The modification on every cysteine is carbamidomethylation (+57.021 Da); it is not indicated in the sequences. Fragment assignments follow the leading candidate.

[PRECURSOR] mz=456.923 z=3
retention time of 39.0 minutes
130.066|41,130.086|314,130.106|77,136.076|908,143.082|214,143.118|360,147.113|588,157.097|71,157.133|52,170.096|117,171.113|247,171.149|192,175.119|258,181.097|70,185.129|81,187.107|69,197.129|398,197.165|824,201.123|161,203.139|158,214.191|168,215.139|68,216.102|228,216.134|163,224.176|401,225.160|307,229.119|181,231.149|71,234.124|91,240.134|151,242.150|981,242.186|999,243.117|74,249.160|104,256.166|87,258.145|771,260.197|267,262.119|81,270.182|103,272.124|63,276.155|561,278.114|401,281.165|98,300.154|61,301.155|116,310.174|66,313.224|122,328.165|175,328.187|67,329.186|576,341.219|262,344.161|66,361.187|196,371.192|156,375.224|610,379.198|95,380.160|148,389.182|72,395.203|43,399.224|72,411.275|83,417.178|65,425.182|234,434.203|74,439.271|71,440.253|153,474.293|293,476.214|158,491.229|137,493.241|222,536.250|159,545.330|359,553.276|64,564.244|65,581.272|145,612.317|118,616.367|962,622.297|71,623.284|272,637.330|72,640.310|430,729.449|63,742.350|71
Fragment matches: 147.113 = y1+ +K, 276.155 = y2+ +E, 375.224 = y3+ +V, 474.293 = y4+ +V, 545.330 = y5+ +A, 616.367 = y6+ +A, 729.449 = y7+ +I, 216.134 = b2+ +SK, 379.198 = b3+ +Y, 493.241 = b4+ +N, 640.310 = b5+ +F, 130.086 = y1-NH3+, 258.145 = y2-H2O+, 361.187 = b3-H2O+, 181.097 = b3-H2O++, 476.214 = b4-NH3+, 622.297 = b5-H2O+, 623.284 = b5-NH3+, 612.317 = a5+, 242.150 = int AAV, 256.166 = int IAA, 270.182 = int AVV, 310.174 = int VVE-H2O, 328.187 = int VVE, 341.219 = int AAVV, 399.224 = int AVVE, 425.182 = int YNF, 553.276 = int KYNF, 136.076 = imm. Y
Likeliest peptide: SKYNFIAAVVEK (prob. 99%)
PTMs: none | Elemental formula: C64H101N15O18 | Matched intensity: 49% | Backbone bonds with an ion: 10 of 11 | From protein: HtrA serine peptidase 4 (HTRA4, F6QQ32) | Protein's organism: Equus caballus

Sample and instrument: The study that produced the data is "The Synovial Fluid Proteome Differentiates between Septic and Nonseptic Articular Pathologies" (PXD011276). Sample from Equus caballus. Sample conditions: material: synovial fluid; health: healthy; collection: post mortem, abattoir; extract: ProteoMiner low-abundance protein enrichment, on-bead tryptic digest. The proteins had been digested by trypsin. The measurements were made on Q Exactive.